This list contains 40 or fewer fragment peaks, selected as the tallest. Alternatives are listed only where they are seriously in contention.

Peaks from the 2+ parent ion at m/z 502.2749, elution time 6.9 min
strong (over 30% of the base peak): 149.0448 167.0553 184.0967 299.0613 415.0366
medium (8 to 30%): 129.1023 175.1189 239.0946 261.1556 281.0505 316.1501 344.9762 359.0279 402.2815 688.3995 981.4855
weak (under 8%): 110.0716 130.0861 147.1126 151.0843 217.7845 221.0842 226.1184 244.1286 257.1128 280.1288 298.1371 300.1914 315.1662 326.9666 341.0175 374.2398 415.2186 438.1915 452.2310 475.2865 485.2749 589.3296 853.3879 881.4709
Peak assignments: 129.1023 = y1-H2O, 130.0861 = y1-NH3, 147.1126 = y1, 244.1286 = y2-NH3, 261.1556 = y2, 298.1371 = b2-H2O, 316.1501 = b2, 374.2398 = y3, 415.2186 = b3, 475.2865 = y4, 589.3296 = y5, 688.3995 = y6
Proposed sequence: SK(succ)VNTLNK
How sure: 0.40
Observed mass: 1002.535 Da

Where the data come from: The sample was sourced from Mus musculus. The sample: strain: C57BL/6; material: brain tissue; treatment: sham (saline injection); time: 3 days after surgery; extract: succinyllysine-enriched peptides. The protein sample was treated with trypsin for digestion. Setup: Q Exactive HF, HCD.